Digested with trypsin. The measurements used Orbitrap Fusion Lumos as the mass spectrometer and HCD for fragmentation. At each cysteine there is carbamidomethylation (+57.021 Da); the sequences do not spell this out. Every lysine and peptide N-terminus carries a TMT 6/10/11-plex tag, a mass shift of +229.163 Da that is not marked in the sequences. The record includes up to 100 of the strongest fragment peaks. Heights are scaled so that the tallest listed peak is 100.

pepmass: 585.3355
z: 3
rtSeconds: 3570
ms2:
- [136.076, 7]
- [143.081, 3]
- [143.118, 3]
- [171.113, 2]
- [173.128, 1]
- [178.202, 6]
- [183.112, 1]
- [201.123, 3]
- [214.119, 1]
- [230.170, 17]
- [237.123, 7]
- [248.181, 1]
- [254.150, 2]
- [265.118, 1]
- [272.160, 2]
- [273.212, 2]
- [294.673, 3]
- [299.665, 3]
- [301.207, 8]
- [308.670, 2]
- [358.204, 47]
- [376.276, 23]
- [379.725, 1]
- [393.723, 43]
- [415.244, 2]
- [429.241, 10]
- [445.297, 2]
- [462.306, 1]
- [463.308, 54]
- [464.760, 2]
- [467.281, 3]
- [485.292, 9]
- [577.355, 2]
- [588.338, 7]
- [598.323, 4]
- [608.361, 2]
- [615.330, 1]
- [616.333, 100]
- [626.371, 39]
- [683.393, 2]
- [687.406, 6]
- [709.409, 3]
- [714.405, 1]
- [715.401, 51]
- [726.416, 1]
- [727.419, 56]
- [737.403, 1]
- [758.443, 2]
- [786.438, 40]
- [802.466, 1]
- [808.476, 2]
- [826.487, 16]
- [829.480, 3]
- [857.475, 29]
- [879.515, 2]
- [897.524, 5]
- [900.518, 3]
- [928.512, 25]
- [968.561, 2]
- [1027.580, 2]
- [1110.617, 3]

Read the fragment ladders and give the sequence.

The precursor is at m/z 585.3355, its charge is 3+, and its neutral mass is 1752.985 Da.

y series, C-terminal residue first, counted from water plus a proton (19.018):
y1 376.276: +357.258 = K(+229.16)
y2 463.308: +87.032 = S
y3 626.371: +163.063 = Y
y4 727.419: +101.048 = T
y5 826.487: +99.068 = V
y6 897.524: +71.037 = A
y7 968.561: +71.037 = A
What is left from the last y ion to MH+: 785.43 = an unread stretch

b series (read from the N-terminus; start 1.007, a proton):
b1 301.207: +300.200 = A with the terminal +229.16
b3 485.292: +184.085 = possibly P + S (order not shown)
b4 616.333: +131.041 = M
b5 715.401: +99.068 = V
b6 786.438: +71.037 = A
b7 857.475: +71.037 = A
b8 928.512: +71.037 = A
b9 1027.580: +99.068 = V

That gives A[184.085]MVAAAVTYSK; these steps do not settle the rest.

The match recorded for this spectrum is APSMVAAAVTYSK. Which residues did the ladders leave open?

Gap 184.085 -> PS (184.085)
Whole peptide: calculated 1752.985 Da, measured 1752.985.

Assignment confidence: very strong
Fragment ions: Imm-Y at 136.076; internal AA at 143.081; internal VA-CO at 143.118; internal VA at 171.113; internal VT-CO at 173.128; internal VT-H2O at 183.112; internal VT at 201.123; internal AAA at 214.119; tag ion at 230.170; internal TY-CO at 237.123; internal AVT-H2O at 254.150; internal TY at 265.118; internal AVT at 272.160; a1 at 273.212; b1 at 301.207; y1 at 376.276; y2-H2O at 445.297; y2 at 463.308; b3-H2O at 467.281; b3 at 485.292; a4 at 588.338; b4-H2O at 598.323; y3-H2O at 608.361; b4 at 616.333; y3 at 626.371; a5 at 687.406; y4-H2O at 709.409; b5 at 715.401; y4 at 727.419; a6 at 758.443; b6 at 786.438; y5-H2O at 808.476; y5 at 826.487; a7 at 829.480; b7 at 857.475; y6-H2O at 879.515; y6 at 897.524; a8 at 900.518; b8 at 928.512; y7 at 968.561; b9 at 1027.580; b10-H2O at 1110.617